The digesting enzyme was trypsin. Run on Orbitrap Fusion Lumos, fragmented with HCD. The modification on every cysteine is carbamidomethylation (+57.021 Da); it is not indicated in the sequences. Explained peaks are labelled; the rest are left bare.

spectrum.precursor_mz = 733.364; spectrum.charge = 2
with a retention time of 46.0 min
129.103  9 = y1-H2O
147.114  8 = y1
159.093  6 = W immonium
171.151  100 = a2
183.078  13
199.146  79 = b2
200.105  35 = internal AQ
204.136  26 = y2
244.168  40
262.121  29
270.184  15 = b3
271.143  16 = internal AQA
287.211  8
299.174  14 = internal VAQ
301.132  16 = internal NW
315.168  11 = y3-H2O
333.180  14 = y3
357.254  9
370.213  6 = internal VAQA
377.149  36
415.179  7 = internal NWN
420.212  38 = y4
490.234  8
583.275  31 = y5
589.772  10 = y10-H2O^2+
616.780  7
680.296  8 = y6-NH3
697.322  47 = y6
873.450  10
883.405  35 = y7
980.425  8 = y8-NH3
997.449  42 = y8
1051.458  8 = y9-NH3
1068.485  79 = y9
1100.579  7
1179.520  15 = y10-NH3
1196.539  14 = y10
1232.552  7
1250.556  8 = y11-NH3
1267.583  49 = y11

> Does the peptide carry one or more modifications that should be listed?
Yes. Reportable: deamidation on Q11.

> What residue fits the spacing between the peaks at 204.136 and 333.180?
Here the gap is 129.044, a match for glutamine (Q) with deamidation with its residue mass of 129.043.

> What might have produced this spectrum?
VVAQANWNYSQ(deam)GK
Chance of being right: 99%